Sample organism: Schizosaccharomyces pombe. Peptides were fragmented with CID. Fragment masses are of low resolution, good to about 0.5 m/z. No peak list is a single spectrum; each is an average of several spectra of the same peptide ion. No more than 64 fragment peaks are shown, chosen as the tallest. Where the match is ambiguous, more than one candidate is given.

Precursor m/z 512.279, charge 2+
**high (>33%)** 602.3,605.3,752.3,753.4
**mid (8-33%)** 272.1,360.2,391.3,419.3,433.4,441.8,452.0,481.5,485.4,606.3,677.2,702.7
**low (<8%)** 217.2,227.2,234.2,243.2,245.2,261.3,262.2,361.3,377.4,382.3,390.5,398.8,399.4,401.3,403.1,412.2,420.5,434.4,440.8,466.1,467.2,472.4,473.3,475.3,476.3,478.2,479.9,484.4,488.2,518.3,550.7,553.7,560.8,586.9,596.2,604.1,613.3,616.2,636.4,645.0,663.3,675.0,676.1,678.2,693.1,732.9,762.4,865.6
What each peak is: 262.2 is y2, 272.1 is b3, 391.3 is y3-H2O or a4, 401.3 is b4-H2O, 419.3 is b4, 433.4 is y7^2, 488.2 is y4-H2O, 518.3 is b5, 605.3 is y5, 606.3 is y5 isotope, 752.3 is y6, 753.4 is y6 isotope, 762.4 is b7, 865.6 is y7
First choice: TGIFVPFDK (98%)
PTMs: none | Elemental formula: C50H74N10O13 | Calculated mass: 1022.5437 Da | Intensity explained: 50% | Source protein: Tip elongation protein 1 (tip1, P79065) | Position in protein: 64-72